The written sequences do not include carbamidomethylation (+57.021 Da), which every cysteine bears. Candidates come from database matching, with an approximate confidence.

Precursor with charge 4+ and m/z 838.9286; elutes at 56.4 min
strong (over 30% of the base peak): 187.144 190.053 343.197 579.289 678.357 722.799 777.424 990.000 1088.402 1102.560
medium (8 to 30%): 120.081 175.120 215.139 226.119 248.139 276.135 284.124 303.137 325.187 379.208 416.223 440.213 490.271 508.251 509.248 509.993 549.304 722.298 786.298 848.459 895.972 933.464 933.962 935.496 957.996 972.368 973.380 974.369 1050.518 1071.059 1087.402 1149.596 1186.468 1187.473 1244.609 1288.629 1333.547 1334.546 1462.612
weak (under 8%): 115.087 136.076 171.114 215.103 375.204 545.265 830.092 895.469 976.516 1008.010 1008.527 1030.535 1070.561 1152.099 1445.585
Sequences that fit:
  (ac)-M(ox)LLELSEEHKEHLAFLPQVDSAVVAEFGR | confident
Modifications: acetylation on the N-terminus and oxidation on M1
Calculated monoisotopic mass: 3351.6809 Da
Mass error: +1.3 ppm
Share of listed intensity explained: 52%
Taxon: Homo sapiens
Precursor neutral mass: 3351.685 Da
Fragment matches: 175.120 (y1) | 379.208 (y3) | 508.251 (y4) | 579.289 (y5) | 678.357 (y6) | 777.424 (y7) | 848.459 (y8) | 935.496 (y9) | 1050.518 (y10) | 1149.596 (y11) | 190.053 (b1) | 303.137 (b2) | 416.223 (b3) | 545.265 (b4) | 933.464 (b15^2+) | 990.000 (b16^2+) | 1102.560 (b18^2+) | 1152.099 (b19^2+) | 1288.629 (b22^2+) | 1244.609 (b21-17^2+) | 171.114 (int(AV)) | 215.103 (int(VD)) | 226.119 (int(PQ)) | 325.187 (int(PQV)) | 440.213 (int(PQVD)) | 120.081 (immonium F) | 933.962 (b15^2+ isotope)

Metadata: The biological material was derived from Homo sapiens. The protease used was trypsin. For these spectra the fragmentation method was HCD.